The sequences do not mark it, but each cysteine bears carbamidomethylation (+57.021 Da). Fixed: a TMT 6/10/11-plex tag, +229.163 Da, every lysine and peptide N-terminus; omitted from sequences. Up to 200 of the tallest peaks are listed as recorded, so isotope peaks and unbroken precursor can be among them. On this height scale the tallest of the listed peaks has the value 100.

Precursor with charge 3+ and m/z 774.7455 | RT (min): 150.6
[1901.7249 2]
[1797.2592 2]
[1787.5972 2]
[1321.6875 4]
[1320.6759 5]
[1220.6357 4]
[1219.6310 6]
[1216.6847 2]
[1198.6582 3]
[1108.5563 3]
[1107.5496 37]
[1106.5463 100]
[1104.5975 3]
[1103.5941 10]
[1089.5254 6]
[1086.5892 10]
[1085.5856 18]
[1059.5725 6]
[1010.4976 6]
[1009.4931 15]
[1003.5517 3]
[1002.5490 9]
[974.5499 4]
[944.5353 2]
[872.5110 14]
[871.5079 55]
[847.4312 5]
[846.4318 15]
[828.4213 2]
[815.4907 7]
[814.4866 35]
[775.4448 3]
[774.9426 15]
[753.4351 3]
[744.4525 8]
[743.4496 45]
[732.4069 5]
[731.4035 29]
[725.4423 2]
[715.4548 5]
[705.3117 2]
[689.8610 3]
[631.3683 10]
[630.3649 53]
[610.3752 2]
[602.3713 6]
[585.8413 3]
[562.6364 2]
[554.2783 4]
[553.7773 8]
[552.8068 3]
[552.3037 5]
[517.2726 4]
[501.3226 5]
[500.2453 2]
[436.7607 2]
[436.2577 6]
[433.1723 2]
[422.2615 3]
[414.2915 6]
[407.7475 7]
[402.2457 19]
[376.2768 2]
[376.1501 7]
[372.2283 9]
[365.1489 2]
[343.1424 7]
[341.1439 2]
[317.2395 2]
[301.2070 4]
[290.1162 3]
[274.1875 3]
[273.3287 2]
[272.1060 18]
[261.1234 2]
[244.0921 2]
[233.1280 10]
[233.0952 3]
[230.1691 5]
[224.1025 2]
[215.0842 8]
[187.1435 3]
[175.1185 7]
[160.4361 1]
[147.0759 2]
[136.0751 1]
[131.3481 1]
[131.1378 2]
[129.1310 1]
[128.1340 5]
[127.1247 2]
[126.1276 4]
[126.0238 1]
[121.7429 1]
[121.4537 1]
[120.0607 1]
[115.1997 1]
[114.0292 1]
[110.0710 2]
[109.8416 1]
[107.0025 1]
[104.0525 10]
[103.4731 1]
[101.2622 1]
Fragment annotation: 104.0525 [M immonium], 126.1276 [reporter ion], 127.1247 [reporter ion], 128.1340 [reporter ion], 129.1310 [reporter ion], 131.1378 [reporter ion], 136.0751 [Y immonium], 175.1185 [y1], 215.0842 [int. MT-H2O], 230.1691 [cleaved tag], 233.0952 [int. MT], 233.1280 [int. PY-CO], 244.0921 [int. DQ], 261.1234 [int. PY], 272.1060 [int. GMT-H2O], 274.1875 [y2], 290.1162 [int. GMT], 301.2070 [b1], 376.1501 [int. PYD], 402.2457 [y3], 414.2915 [b2], 500.2453 [y4-NH3], 501.3226 [b3], 517.2726 [y4], 553.7773 [y9++], 554.2783 [y9++ 13C], 602.3713 [a4], 630.3649 [b4], 631.3683 [b4 13C], 705.3117 [int. PYDTLD], 715.4548 [a5], 725.4423 [b5-H2O], 731.4035 [y6], 732.4069 [y6 13C], 743.4496 [b5], 744.4525 [b5 13C], 814.4866 [b6], 815.4907 [b6 13C], 828.4213 [y7-H2O], 846.4318 [y7], 847.4312 [y7 13C], 871.5079 [b7], 872.5110 [b7 13C], 974.5499 [a8], 1002.5490 [b8], 1003.5517 [b8 13C], 1009.4931 [y8], 1010.4976 [y8 13C], 1085.5856 [b9-H2O], 1086.5892 [b9-H2O 13C], 1089.5254 [y9-NH3], 1103.5941 [b9], 1104.5975 [b9 13C], 1106.5463 [y9], 1107.5496 [y9 13C], 1108.5563 [y9 13C2], 1216.6847 [b10], 1219.6310 [y10], 1220.6357 [y10 13C], 1320.6759 [y11], 1321.6875 [y11 13C]
Ranking: {"ALSEIAGMTLPYDTLDQVR": 0.98}
Modifications: only the fixed ones
Formula: C99[13C]4H169N24[15N]O33S
Bond coverage: 17 of 18
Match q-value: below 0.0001
From protein: NADH-ubiquinone oxidoreductase 75 kDa subunit, mitochondrial (NDUFS1, A0ABI7ZB33)
Position in protein: 589-607
Protein's organism: Felis catus
Measured neutral mass: 2321.215 Da

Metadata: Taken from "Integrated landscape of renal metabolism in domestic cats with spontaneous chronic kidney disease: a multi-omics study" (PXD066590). The sample was taken from Felis catus. Conditions of this sample: material: kidney medulla. The protein sample was treated with trypsin for digestion. Spectrometer: Orbitrap Fusion Lumos.